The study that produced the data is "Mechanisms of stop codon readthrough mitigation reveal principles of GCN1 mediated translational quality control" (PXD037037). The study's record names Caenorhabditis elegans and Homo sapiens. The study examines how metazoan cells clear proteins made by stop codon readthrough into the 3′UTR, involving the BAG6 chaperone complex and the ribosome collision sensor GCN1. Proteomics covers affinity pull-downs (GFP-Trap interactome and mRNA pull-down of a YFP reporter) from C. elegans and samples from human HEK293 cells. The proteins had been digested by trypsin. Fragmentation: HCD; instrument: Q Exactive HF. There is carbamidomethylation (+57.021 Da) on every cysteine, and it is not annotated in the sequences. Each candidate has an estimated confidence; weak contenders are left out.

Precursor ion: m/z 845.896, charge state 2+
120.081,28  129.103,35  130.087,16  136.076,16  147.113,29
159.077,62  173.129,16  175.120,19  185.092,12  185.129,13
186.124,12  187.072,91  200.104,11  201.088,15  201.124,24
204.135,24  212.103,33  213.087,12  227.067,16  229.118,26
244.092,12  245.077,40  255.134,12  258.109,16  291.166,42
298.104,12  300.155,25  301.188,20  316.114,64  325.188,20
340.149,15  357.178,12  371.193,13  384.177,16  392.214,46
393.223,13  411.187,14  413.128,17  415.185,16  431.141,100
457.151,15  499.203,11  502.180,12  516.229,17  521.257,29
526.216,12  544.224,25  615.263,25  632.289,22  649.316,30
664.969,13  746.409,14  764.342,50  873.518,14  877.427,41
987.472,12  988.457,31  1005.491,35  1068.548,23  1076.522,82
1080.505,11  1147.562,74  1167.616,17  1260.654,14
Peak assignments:
147.113 y1
204.135 y2
291.166 y3
392.214 y4
521.257 y5
649.316 y6
764.342 y7
877.427 y8
1005.491 y9
1076.522 y10
1147.562 y11
1260.654 y12
187.072 b2
316.114 b3
431.141 b4
544.224 b5
615.263 b6
129.103 y1-H2O
130.087 y1-NH3
186.124 y2-H2O
632.289 y6-NH3
987.472 y9-H2O
988.457 y9-NH3
298.104 b3-H2O
413.128 b4-H2O
526.216 b5-H2O
159.077 a2
516.229 a5
185.129 internal-LA
200.104 internal-AQ
201.088 internal-AE
201.124 internal-DL-CO
227.067 internal-ED-H2O
229.118 internal-DL
244.092 internal-DQ
245.077 internal-ED
258.109 internal-QE
300.155 internal-DLA
357.178 internal-QLD
371.193 internal-DLAA
Call: DAEDLAAQLDQETSGK
Est. probability: 99%
Next best: none
Modified residues: none
Molecular formula: C68H111N19O31
Share of listed intensity explained: 77%
Bond coverage: 14 of 15
Protein: Myosin-4 (unc-54, P02566)
Species: Caenorhabditis elegans
Order not fixed by the main ion series: D1-A2